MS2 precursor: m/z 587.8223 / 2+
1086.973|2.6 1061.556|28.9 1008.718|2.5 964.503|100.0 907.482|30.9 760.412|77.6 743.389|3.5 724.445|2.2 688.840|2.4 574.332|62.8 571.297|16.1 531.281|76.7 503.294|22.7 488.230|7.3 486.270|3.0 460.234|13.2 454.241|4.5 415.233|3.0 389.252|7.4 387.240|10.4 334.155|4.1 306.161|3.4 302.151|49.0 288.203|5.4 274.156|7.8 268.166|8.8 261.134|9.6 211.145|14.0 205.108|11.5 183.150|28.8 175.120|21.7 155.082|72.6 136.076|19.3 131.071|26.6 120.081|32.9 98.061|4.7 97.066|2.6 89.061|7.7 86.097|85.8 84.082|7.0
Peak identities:
y1 +R: 175.120
y2 +L: 288.203
y3 +T: 389.252
y4 +N: 503.294
y5 +A: 574.332
y6 +W: 760.412
y7 +F: 907.482
y7++: 454.241
y8 +G: 964.503
y9 +P: 1061.556
y9++: 531.281
b2 +IP: 211.145
b3 +G: 268.166
b4 +F: 415.233
y4-NH3: 486.270
y6-NH3: 743.389
a2: 183.150
a4: 387.240
internal PG: 155.082
internal PGF: 302.151
internal FW-CO: 306.161
internal FW: 334.155
internal PGFW: 488.230
imm. L/I: 86.097
imm. F: 120.081
Interpretation: IPGFWANTLR
Match confidence: near certain, 99%
Molecular formula: C56H83N15O13
Theoretical neutral mass: 1173.6295 Da
From protein: Nucleosome assembly protein (PF3D7_0919000, Q8I2W3)
Order taken from the database: none

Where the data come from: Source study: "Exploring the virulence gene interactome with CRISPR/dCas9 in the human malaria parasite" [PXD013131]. Derived from Plasmodium falciparum 3D7. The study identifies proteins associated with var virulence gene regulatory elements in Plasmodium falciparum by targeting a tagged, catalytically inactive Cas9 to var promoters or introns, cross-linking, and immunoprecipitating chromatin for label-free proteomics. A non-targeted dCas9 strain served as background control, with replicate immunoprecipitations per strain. The proteins were cleaved with trypsin. Fragmentation was carried out by HCD, with Q Exactive HF-X as the instrument.